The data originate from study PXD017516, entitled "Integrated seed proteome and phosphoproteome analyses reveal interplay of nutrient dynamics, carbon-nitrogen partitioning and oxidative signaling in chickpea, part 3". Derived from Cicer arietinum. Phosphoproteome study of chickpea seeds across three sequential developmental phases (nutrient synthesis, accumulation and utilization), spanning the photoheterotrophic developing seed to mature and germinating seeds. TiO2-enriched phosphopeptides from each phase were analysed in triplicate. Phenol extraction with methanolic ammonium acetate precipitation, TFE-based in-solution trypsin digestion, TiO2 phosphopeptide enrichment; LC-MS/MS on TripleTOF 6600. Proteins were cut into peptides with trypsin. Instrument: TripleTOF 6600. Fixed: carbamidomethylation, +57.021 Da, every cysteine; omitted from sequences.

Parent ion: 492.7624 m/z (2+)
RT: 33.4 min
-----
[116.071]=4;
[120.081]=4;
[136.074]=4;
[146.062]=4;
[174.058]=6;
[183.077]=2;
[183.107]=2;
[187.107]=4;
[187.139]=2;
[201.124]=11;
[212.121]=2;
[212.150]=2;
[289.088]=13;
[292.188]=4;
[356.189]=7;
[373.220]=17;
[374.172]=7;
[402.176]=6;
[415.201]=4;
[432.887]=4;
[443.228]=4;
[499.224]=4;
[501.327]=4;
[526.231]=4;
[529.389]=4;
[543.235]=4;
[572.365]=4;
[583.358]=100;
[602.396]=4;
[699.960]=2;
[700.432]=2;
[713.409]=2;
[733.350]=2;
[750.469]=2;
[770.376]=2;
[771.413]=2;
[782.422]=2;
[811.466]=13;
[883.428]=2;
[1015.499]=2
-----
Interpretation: [Acetyl]-MDIPIPTR
Confidence in the match: secure, 99%
Alternatives: -
Modifications: acetylation on the N-terminus
Theoretical neutral mass: 983.5110 Da
Error: -0.8 ppm
Cleavages seen: 5 of 7
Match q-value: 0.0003
Protein's organism: Cicer arietinum
Ion assignments: 146.06: a1, 174.06: b1, 289.09: b2, 356.19: y3-NH3, 373.22: y3, 374.17: a3, 402.18: b3, 499.22: b4, 583.36: y5, 811.47: y7